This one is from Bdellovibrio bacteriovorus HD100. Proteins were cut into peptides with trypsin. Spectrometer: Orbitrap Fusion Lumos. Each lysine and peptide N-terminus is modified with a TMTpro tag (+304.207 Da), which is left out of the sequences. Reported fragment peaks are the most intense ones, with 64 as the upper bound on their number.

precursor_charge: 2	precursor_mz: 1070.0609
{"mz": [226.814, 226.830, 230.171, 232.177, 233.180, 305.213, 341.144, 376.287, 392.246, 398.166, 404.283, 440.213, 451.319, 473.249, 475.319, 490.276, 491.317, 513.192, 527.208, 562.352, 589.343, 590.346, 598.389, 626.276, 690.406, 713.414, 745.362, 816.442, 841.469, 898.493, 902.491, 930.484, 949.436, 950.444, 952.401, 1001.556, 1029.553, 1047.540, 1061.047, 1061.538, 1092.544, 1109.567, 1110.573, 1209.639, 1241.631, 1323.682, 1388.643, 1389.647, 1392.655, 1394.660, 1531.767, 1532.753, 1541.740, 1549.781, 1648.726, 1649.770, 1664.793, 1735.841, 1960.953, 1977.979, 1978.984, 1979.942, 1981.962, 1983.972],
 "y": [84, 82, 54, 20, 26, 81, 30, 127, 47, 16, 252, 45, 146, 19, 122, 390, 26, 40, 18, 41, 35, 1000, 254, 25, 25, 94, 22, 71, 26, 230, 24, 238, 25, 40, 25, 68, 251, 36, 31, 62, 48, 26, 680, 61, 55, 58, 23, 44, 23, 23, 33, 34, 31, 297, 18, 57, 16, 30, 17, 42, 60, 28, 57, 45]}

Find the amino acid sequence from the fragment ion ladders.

Precursor m/z 1070.0609, charge 2+, neutral mass 2138.107 Da.

From a start of water plus a proton (19.018), the y ions read from the C-terminal end:
y1 451.319: +432.301 = K(+304.21)
y2 598.389: +147.070 = F
y3 713.414: +115.025 = D
y4 841.469: +128.055 = Q
y5 898.493: +57.024 = G
y7 1110.573: +212.080 = tentatively D + P, order unknown
y8 1209.639: +99.066 = V
y9 1323.682: +114.043 = N
y11 1549.781: +226.099 = tentatively E + P, order unknown
y12 1664.793: +115.012 = D
y13 1735.841: +71.048 = A
End of the y ladder to MH+: 403.27 = V with the terminal +304.21

b ions: N-terminus first, starting mass one proton (1.007):
b1 404.283: +403.276 = V with the terminal +304.21
b2 475.319: +71.036 = A
b3 590.346: +115.027 = D
b5 816.442: +226.096 = tentatively E + P, order unknown
b6 930.484: +114.042 = N
b7 1029.553: +99.069 = V
b9 1241.631: +212.078 = tentatively D + P, order unknown
b 1541.740: +300.109 = tentatively H + Y, or N + W, order unknown
Delta mass, final b ion to full peptide (MH+ minus water): 579.36 = tentatively F + K(+304.21), order unknown

Combined: VAD<226.096>NV<212.078>GQDFK. These steps give only the mass of each gap.

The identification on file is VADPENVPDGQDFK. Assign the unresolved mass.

PE weighs 226.095, for the gap of 226.096.
PD weighs 212.080, for the gap of 212.078.
Calculated mass 2138.114 Da; observed 2138.107 Da.

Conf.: near certain, 99%
Peak annotations: 305.213: cleaved tag, 341.144: internal-PEN, 376.287: a1, 398.166: internal-PDGQ, 404.283: b1, 440.213: internal-PENV, 451.319: y1, 475.319: b2, 513.192: internal-PDGQD, 562.352: a3, 590.346: b3, 598.389: y2, 713.414: y3, 816.442: b5, 841.469: y4, 898.493: y5, 902.491: a6, 930.484: b6, 1001.556: a7, 1029.553: b7, 1110.573: y7, 1209.639: y8, 1241.631: b9, 1323.682: y9, 1531.767: y11-H2O, 1532.753: y11-NH3, 1541.740: b12, 1549.781: y11, 1664.793: y12, 1735.841: y13